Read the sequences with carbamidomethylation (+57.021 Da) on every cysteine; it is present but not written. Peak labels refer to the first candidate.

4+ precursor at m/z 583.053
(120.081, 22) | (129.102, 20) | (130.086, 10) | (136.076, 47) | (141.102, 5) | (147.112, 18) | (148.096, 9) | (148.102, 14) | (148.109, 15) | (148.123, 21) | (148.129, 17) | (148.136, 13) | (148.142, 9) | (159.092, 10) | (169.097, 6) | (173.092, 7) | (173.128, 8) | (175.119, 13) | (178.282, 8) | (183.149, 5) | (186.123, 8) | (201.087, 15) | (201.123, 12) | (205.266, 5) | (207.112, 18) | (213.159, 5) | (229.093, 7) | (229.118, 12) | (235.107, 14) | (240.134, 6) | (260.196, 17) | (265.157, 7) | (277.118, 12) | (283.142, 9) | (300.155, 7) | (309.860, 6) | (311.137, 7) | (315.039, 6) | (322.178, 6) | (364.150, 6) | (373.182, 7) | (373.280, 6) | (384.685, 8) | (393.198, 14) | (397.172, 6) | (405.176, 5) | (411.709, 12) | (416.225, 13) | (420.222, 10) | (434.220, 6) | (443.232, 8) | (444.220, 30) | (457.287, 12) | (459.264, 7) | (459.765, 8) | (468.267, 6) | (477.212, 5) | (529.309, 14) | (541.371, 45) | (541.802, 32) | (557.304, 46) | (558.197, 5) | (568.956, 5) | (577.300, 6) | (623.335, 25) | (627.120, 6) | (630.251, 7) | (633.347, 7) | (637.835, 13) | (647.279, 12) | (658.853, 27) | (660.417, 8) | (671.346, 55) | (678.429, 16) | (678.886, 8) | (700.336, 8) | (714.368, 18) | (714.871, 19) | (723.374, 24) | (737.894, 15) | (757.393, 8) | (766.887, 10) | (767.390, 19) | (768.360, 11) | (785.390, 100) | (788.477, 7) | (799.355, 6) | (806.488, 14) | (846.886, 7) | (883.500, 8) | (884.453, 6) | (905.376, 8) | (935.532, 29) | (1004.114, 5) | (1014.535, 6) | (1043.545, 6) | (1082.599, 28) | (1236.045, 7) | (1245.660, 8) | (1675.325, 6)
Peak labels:
y1 +K: 147.112
y2 +L: 260.196
y3 +L: 373.280
y5 +PA: 541.371
y6 +H: 678.429
y7 +Q: 806.488
y8 +E: 935.532
y8^2: 468.267
y9 +F: 1082.599
y9^2: 541.802
y10 +Y: 1245.660
y10^2: 623.335
y11^2 +A: 658.853
y12^2 +E: 723.374
b3 +TRD: 373.182
b4 +A: 444.220
b5 +I: 557.304
b6 +N: 671.346
b7 +N: 785.390
b7^2: 393.198
b8 +V: 884.453
y1-H2O: 129.102
y1-NH3: 130.086
y8-H2O^2: 459.264
y12-H2O^2: 714.368
b7-NH3: 768.360
b7-NH3^2: 384.685
b8-NH3^2: 434.220
a4: 416.225
a5: 529.309
a7: 757.393
internal PA-CO: 141.102
internal PA: 169.097
internal EA-CO: 173.092
internal EA: 201.087
internal VE-CO: 201.123
internal AY-CO: 207.112
internal NN: 229.093
internal VE: 229.118
internal AY: 235.107
internal FE: 277.118
internal YF-CO: 283.142
internal DAI: 300.155
internal YF: 311.137
internal EAY: 364.150
internal FEQ: 405.176
imm F: 120.081
imm Y: 136.076
y8-H2O^2 isotope: 459.765
y12-H2O^2 isotope: 714.871
Candidate sequences: {"TRDAINNVEAYFEQHPALLK": "99%"}
Chemical formula: C104H161N29O32; Backbone bonds with an ion: 16 of 19; From protein: Low-affinity inorganic phosphate transporter PitA (pitA, P0AFJ9); Residues the ladder does not order: T1-D3, P16-A17

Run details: Sample source (organism): Escherichia coli. Digestion protease: trypsin. Acquired on Orbitrap Fusion Lumos.